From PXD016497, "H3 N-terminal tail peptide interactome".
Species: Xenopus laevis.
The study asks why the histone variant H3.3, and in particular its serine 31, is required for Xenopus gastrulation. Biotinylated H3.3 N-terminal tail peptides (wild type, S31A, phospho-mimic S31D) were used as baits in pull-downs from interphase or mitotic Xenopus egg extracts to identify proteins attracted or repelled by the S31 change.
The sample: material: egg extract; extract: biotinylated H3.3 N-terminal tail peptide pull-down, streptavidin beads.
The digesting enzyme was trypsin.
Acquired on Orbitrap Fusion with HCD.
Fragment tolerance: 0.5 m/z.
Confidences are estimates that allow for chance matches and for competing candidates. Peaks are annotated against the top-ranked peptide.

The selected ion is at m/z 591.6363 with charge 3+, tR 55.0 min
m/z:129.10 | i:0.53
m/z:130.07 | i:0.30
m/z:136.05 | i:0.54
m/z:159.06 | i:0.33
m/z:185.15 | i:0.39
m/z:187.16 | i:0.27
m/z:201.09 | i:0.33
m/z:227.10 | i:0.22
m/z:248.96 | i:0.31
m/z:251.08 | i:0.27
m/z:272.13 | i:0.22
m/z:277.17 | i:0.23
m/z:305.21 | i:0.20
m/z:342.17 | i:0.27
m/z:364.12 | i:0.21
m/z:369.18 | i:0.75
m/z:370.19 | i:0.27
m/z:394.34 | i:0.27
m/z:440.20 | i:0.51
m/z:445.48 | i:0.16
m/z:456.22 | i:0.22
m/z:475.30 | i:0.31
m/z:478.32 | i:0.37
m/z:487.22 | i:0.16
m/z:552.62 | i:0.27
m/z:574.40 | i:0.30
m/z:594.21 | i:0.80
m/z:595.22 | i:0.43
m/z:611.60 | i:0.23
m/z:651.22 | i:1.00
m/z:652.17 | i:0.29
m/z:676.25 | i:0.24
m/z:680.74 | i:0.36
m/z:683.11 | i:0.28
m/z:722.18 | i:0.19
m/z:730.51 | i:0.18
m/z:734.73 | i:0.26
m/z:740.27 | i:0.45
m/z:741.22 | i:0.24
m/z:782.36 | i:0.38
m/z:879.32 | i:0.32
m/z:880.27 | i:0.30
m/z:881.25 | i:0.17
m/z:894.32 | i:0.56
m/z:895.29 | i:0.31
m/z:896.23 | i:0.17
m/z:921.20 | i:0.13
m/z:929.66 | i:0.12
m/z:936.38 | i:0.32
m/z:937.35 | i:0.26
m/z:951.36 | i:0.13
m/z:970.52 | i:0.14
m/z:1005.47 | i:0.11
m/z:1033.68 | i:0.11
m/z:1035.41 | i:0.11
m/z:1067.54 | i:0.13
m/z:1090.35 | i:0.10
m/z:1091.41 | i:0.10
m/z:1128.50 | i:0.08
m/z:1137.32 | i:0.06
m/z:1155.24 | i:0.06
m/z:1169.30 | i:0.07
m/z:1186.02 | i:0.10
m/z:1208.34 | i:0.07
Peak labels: y2+ +PR (272.13), y3+ +P (369.18), y3++ (185.15), y5+ +PQ (594.21), y6+ +G (651.22), y7+ +M (782.36), y8+ +P (879.32), y8++ (440.20), y9+ +G (936.38), y11+ +GP (1090.35), b7+ (683.11), b7++ (342.17), b8+ +G (740.27), b10+ +PG (894.32), b8-H2O+ (722.18), b11-H2O++ (487.22), b12-H2O++ (552.62), y6+ M+1 (652.17), b8+ M+1 (741.22), b10+ M+1 (895.29)
Possible peptides:
#1 VPVAGMQGPGPMGPQPPR: 0.99
Modifications: none
Calculated mass: 1771.8862 Da
Precursor mass error: +0.5 ppm
Backbone bonds with an ion: 9 of 17
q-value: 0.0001
Protein match: Cleavage stimulation factor, 3' pre-RNA, subunit 2 (cstf2.L, Q7ZYT8)
Location: 433-450
Taxon: Xenopus laevis